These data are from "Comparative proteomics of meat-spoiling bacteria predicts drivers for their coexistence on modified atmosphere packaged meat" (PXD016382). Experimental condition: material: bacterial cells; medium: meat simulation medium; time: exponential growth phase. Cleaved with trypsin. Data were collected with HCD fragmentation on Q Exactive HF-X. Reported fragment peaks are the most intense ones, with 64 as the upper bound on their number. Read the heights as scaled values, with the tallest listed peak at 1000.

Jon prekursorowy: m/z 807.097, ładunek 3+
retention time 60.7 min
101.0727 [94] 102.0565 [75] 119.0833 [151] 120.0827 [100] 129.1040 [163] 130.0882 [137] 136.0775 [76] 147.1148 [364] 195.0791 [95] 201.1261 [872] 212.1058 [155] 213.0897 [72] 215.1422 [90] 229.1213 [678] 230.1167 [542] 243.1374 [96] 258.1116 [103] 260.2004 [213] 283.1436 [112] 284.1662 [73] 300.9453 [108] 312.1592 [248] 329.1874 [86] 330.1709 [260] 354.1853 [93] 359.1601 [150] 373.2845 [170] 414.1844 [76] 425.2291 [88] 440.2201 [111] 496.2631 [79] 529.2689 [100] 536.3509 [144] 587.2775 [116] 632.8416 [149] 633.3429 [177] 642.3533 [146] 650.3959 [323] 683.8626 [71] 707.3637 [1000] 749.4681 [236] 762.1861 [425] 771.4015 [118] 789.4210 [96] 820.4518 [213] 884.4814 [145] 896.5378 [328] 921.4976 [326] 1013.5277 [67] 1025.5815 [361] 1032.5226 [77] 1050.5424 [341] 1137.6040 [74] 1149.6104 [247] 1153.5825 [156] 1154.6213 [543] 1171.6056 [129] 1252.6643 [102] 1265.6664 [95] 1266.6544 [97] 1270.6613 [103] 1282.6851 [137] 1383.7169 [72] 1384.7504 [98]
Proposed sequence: AKDDVIEIEGTVVETLPNAMFK
Estimated probability: 0.99
Mods: none | Chemical formula: C107H175N25O36S | Explained intensity: 38% | Bond coverage: 14 of 21 | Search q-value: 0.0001 | From protein: Translation initiation factor IF-1 (infA, A0A2R7ZU24) | Position in protein: 2-23 | Taxon: Carnobacterium divergens | Neutral mass: 2418.269 Da
Peak assignments:
  102.06 imm(E)
  120.08 imm(F)
  129.10 y1-H2O+
  130.09 y1-NH3+
  147.11 y1+
  283.14 internal PNA
  354.19 y6++
  359.16 internal KDD
  414.18 internal PNAM
  425.23 y3+
  496.26 y4+
  529.27 b5+
  642.35 b6+
  707.36 y6+
  771.40 b7+
  820.45 y7+
  884.48 b8+
  921.50 y8+
  1013.53 b9+
  1032.52 y9-H2O+
  1050.54 y9+
  1149.61 y10+
  1153.58 b11-H2O+
  1171.61 b11+
  1252.66 b12-H2O+
  1270.66 b12+
Likely interfering peptide: DLTQEEFVNYLIK (2+, m/z 806.43): b2+ 229.12, y2+ 260.20, b3+ 330.17, y3+ 373.28, y4+ 536.35, b5+ 587.28, y5+ 650.40, y6+ 749.47, y7+ 896.54, y8+ 1025.58, y9+ 1154.62, y10+ 1282.69